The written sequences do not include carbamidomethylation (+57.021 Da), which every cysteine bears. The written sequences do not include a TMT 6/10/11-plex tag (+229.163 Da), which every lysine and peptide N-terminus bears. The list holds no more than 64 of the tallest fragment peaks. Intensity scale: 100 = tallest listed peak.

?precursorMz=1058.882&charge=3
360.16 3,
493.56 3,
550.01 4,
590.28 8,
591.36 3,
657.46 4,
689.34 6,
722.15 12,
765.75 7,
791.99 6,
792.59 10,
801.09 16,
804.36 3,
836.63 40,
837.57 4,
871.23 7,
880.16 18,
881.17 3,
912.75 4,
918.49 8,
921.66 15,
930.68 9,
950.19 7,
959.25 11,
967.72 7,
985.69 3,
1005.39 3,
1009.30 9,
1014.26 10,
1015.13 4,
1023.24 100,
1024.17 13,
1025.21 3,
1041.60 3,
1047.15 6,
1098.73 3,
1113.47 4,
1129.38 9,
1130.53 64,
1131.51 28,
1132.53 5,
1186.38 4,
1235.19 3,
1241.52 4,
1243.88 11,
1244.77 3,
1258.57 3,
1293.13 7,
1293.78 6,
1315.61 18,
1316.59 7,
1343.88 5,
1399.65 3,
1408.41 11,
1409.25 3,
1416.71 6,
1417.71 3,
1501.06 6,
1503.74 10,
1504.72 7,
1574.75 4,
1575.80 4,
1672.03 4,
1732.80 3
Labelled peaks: 360.16 (y3 +GQR); 590.28 (y5 +TE); 689.34 (y6 +V); 804.36 (y7 +D); 918.49 (y8 +N); 1130.53 (y10 +PD); 1258.57 (y11 +Q); 1315.61 (y12 +G); 1416.71 (y13 +T); 1503.74 (y14 +S); 1574.75 (y15 +A); 1732.80 (y17 +SA); 985.69 (b5); 493.56 (b5++); 1098.73 (b6 +L); 550.01 (b6++); 657.46 (b8++ +TN); 722.15 (b9++ +E); 801.09 (b11++ +SA); 1672.03 (b12 +A); 836.63 (b12++); 880.16 (b13++ +S); 930.68 (b14++ +T); 959.25 (b15++ +G); 1023.24 (b16++ +Q); 1129.38 (b18++ +PD); 1186.38 (b19++ +N); 1243.88 (b20++ +D); 1293.13 (b21++ +V); 1343.88 (b22++ +T); 1408.41 (b23++ +E); 1113.47 (y10-NH3); 1241.52 (y11-NH3); 967.72 (b5-H2O); 921.66 (b14-H2O++); 950.19 (b15-H2O++); 1014.26 (b16-H2O++); 591.36 (y5 13C); 1131.51 (y10 13C); 1316.59 (y12 13C); 1417.71 (y13 13C); 1504.72 (y14 13C); 1575.80 (y15 13C)
Top hit: KEGVILTNESAASTGQPDNDVTEGQR
Probability correct: 99%
Molecular formula: C126[13C]8H222N36[15N]2O50
Calculated monoisotopic mass: 3173.6206 Da
Matched intensity: 82%
Backbone bonds with an ion: 16 of 25
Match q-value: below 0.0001
Species: Homo sapiens
Observed mass: 3173.624 Da
Residues whose order the peaks leave open: K1-I5, T7-N8, S10-A11, P17-D18, G24-R26

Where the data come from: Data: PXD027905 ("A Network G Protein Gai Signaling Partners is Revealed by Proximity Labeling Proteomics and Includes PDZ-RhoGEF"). The analysed material came from Homo sapiens. Protein cleavage by trypsin. Fragmentation was carried out by CID, with Orbitrap Fusion as the instrument. Fragment masses are of low resolution, good to about 0.5 m/z.